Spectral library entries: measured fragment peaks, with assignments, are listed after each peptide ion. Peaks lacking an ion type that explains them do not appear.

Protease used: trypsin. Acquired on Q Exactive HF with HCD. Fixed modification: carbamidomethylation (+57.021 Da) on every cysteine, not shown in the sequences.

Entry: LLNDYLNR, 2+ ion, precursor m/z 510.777
86.097 : 999 immonium L/I; 87.055 : 30 immonium N; 136.075 : 176 immonium Y;
158.092 : 27 y(1)-17; 175.119 : 151 y(1); 199.180 : 321 a(2);
200.139 : 50 internal-LN-28; 227.175 : 63 b(2); 228.133 : 29 internal-LN;
230.076 : 32 internal-ND; 272.133 : 39 y(2)-17; 289.161 : 33 y(2);
393.139 : 37 internal-NDY; 402.244 : 50 y(3); 565.309 : 180 y(4);
680.335 : 81 y(5); 777.349 : 45 y(6)-17; 794.377 : 297 y(6);
907.460 : 65 y(7)
Certainty: 99%

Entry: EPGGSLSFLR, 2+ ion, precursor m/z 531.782
84.045 : 121 immonium E-18; 86.097 : 463 immonium L/I; 102.055 : 83 a(1);
115.050 : 93 internal-GG; 120.081 : 141 immonium F; 175.119 : 471 y(1);
184.071 : 322 internal-GGS-18; 199.108 : 72 a(2); 202.082 : 187 internal-GGS;
209.092 : 761 b(2)-18; 235.105 : 59 internal-SF; 271.175 : 119 y(2)-17;
288.202 : 171 y(2); 323.134 : 91 b(4)-18; 410.168 : 126 b(5)-18;
435.271 : 246 y(3); 522.302 : 999 y(4); 635.385 : 488 y(5);
722.418 : 293 y(6); 779.439 : 151 y(7); 818.451 : 128 y(8)-18;
836.461 : 712 y(8)
Certainty: 99%